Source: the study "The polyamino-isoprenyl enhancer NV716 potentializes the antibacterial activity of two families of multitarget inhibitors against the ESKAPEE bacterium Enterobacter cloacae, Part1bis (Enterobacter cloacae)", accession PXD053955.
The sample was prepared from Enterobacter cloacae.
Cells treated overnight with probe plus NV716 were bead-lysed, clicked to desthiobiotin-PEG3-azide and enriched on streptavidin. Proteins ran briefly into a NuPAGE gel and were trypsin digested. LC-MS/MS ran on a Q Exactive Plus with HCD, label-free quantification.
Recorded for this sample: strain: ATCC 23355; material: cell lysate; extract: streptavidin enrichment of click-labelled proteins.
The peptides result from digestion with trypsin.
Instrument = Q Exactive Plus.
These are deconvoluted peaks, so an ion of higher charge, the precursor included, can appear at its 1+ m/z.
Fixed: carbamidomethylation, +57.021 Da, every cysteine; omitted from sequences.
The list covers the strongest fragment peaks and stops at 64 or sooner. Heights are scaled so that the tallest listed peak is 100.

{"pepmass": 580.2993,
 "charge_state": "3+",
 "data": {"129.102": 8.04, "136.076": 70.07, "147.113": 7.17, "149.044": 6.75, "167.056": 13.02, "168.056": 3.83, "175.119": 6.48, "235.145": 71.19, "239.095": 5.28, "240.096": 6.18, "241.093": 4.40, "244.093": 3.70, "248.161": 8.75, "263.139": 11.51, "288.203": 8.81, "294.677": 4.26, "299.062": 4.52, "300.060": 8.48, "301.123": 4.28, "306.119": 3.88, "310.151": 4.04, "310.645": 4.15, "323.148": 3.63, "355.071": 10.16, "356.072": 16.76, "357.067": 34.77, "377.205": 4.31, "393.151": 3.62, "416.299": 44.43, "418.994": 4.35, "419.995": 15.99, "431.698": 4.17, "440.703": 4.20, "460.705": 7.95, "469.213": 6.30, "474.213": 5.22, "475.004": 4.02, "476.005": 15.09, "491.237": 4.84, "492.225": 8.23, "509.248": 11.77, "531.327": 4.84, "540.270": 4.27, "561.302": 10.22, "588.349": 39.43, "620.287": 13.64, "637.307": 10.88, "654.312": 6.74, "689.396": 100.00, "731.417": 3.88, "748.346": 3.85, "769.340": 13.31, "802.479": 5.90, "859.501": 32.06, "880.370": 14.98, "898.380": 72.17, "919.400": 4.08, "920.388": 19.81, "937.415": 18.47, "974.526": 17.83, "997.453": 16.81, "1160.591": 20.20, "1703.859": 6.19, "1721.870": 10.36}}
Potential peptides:
1. QGHSVQQDGLTGDLRK	99%
Formula: C71H119N25O26 | Calculated mass: 1737.8758 Da | Mass error: +0.2 ppm | Bond coverage: 11 of 15 | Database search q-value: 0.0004 | Measured neutral mass: 1737.876 Da
Assigned peaks: 147.113 y1, 416.299 y3, 531.327 y4, 588.349 y5, 294.677 y5(2+), 689.396 y6, 802.479 y7, 859.501 y8, 974.526 y9, 323.148 b3, 509.248 b5, 637.307 b6, 440.703 b8(2+), 937.415 b9, 469.213 b9(2+), 129.102 y1-H2O, 306.119 b3-NH3, 393.151 b4-NH3, 491.237 b5-H2O, 492.225 b5-NH3, 310.151 b6-H2O(2+), 310.645 b6-NH3(2+), 748.346 b7-NH3, 431.698 b8-H2O(2+), 919.400 b9-H2O, 920.388 b9-NH3, 244.093 int(QD)